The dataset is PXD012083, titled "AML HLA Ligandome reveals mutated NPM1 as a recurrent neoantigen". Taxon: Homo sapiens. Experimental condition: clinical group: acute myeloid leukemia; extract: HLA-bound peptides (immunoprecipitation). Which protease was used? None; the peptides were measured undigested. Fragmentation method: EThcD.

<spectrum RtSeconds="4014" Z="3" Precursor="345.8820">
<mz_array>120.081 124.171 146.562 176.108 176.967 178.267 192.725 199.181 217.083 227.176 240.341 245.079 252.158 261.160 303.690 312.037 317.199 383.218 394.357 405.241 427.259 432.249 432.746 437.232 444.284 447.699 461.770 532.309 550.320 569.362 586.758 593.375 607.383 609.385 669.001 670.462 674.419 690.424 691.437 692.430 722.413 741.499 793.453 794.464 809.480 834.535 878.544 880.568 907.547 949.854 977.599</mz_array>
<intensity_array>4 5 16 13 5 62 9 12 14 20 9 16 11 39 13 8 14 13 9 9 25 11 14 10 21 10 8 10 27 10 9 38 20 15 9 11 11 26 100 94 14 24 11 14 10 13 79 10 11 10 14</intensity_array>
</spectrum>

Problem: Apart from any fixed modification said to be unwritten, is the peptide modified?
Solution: No reportable modification.

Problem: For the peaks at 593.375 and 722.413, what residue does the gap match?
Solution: Observed 129.038, residue mass 129.043, matched to glutamate (E).

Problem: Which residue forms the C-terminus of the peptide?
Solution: Arginine (R)

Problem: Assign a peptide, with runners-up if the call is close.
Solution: {"ILAELLAHR": 0.99}

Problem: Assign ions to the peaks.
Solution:
383.22,y3
609.39,y5
809.48,y7
405.24,y7²⁺
461.77,y8²⁺
593.38,z5
722.41,z6
793.45,z7
227.18,b2
427.26,b4
444.28,c4
670.46,c6
741.50,c7
878.54,c8
794.46,z7+H
907.55,z8+H
199.18,a2